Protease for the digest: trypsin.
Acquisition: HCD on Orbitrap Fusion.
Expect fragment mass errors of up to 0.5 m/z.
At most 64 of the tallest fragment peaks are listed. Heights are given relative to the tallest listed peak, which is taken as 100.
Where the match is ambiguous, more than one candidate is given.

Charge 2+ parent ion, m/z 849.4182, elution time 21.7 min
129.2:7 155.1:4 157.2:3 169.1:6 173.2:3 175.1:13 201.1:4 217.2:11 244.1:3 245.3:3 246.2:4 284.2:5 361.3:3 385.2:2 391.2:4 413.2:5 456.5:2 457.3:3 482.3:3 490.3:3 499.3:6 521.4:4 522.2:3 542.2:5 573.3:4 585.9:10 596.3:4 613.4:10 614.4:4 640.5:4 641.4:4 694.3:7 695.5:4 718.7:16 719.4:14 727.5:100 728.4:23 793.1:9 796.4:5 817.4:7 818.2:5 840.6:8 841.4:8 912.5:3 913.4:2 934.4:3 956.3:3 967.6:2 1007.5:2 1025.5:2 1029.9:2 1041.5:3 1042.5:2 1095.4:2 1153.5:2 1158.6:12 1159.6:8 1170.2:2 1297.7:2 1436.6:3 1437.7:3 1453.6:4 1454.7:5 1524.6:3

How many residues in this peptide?
Peptide length = 15 residues.

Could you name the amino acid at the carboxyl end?
Residue: arginine (R).

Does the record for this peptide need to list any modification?
Negative.

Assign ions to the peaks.
y1 +R at 175.1 | y2 +A at 246.2 | y4 +PR at 499.3 | y5 +N at 613.4 | y8 +VAE at 912.5 | y9 +E at 1041.5 | y9^2+ at 521.4 | y10^2+ +E at 585.9 | y13 +PGE at 1453.6 | y13^2+ at 727.5 | y14^2+ +M at 793.1 | b2 +LM at 245.3 | b9 at 956.3 | y1-H2O at 157.2 | y3-NH3 at 385.2 | y4-NH3 at 482.3 | y5-NH3 at 596.3 | y7-NH3 at 796.4 | y10-NH3 at 1153.5 | y13-NH3 at 1436.6 | a2 at 217.2 | prec-H2O^2+ at 840.6 | y5 isotope at 614.4 | y8 isotope at 913.4 | y9 isotope at 1042.5 | y13-NH3 isotope at 1437.7

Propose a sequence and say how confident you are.
1) LMPGEEEVAENPRAR [0.99]

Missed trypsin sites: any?
1: after R13.

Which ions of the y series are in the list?
y1, y2, y4, y5, y8, y9, y10, y13 and y14.

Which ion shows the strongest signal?
The identity of the m/z 727.5 peak is y13^2+: the last 13 residues (PGEEEVAENPRAR), charge 2+.

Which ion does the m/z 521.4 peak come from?
At m/z 521.4: y9^2+, corresponding to the last 9 residues (EVAENPRAR), charge 2+.